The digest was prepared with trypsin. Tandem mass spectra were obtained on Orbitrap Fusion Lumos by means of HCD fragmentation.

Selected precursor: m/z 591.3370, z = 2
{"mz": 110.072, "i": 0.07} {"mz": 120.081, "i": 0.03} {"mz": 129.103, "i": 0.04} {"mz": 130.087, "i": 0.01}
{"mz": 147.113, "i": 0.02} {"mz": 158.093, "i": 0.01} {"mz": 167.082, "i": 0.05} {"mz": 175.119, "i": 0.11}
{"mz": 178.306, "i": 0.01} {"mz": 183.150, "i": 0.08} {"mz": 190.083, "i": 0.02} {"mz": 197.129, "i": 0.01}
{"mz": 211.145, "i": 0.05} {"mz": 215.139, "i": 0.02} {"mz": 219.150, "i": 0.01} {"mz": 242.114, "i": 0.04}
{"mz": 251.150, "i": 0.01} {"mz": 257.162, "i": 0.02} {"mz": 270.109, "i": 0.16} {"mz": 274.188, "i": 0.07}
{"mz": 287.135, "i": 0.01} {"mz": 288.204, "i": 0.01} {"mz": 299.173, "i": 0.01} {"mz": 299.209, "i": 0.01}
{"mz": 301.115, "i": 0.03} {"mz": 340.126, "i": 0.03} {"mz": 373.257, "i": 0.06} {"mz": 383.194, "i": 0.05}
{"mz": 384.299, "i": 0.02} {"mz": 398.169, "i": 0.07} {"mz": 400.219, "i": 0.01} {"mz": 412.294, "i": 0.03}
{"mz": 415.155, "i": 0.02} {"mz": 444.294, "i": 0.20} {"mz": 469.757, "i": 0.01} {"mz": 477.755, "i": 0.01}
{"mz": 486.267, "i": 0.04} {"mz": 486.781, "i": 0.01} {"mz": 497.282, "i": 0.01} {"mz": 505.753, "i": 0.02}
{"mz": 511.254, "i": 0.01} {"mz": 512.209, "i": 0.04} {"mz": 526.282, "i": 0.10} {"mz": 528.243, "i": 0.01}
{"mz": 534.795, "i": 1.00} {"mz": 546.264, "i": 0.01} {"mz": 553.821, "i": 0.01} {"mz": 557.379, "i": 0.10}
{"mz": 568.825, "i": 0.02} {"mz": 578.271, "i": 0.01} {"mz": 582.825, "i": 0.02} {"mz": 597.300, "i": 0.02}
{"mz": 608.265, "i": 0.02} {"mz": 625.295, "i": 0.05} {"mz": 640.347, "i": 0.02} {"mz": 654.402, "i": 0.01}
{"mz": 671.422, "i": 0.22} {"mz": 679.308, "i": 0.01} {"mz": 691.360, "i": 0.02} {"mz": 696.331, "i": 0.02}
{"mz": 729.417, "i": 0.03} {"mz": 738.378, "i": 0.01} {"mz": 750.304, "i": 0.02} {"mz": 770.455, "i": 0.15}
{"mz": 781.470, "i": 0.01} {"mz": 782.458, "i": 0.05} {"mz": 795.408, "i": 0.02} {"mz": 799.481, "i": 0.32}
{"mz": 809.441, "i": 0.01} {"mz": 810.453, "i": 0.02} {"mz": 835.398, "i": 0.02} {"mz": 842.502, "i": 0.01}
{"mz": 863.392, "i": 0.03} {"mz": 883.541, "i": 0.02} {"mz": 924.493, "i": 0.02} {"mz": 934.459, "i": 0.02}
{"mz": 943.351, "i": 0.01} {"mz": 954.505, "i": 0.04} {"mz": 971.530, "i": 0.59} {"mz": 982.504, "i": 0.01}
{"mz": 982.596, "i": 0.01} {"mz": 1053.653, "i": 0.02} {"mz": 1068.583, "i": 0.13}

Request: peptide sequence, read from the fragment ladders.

The precursor sits at m/z 591.3370 with charge 2+, so the neutral mass is 1180.659 Da.

y ions in order from the C-terminus, measured from water plus a proton (19.018):
y1 175.119: +156.101 = R
y2 274.188: +99.069 = V
y3 373.257: +99.069 = V
y4 444.294: +71.037 = A
y5 557.379: +113.085 = L/I
y6 671.422: +114.043 = N
y7 799.481: +128.059 = Q
y8 971.530: +172.049 = D(+57.02)
y9 1068.583: +97.053 = P
Gap from the last y ion to MH+: 113.08 = L/I

b series, read from the N-terminus, beginning at a proton (1.007):
b2 211.145: +210.138 = possibly L/I + P (order not shown)
b3 383.194: +172.049 = D(+57.02)
b4 511.254: +128.060 = Q
b5 625.295: +114.041 = N
b6 738.378: +113.083 = L/I

Record: peptide LPD[Carbamidomethyl]QNIAVVR, matched; mass 1180.656 Da, calculated. Note that the steps do not separate L from I.

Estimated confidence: 90%
Marked peaks: 158.09 [y1-NH3], 175.12 [y1], 183.15 [a2], 211.15 [b2], 242.11 [int. PD[Carbamidomethyl]-CO], 257.16 [y2-NH3], 270.11 [int. PD[Carbamidomethyl]], 274.19 [y2], 299.17 [int. NIA], 301.12 [int. D[Carbamidomethyl]Q], 373.26 [y3], 383.19 [b3], 398.17 [int. PD[Carbamidomethyl]Q], 415.16 [int. D[Carbamidomethyl]QN], 444.29 [y4], 477.76 [y8-NH3²⁺], 486.27 [y8²⁺], 511.25 [b4], 512.21 [int. PD[Carbamidomethyl]QN], 526.28 [y9-NH3²⁺], 528.24 [int. D[Carbamidomethyl]QNI], 534.80 [y9²⁺], 557.38 [y5], 582.83 [p-NH3²⁺], 597.30 [a5], 608.27 [b5-NH3], 625.30 [b5], 654.40 [y6-NH3], 671.42 [y6], 696.33 [int. PD[Carbamidomethyl]QNIA], 738.38 [b6], 782.46 [y7-NH3], 799.48 [y7], 954.51 [y8-NH3], 971.53 [y8], 1068.58 [y9]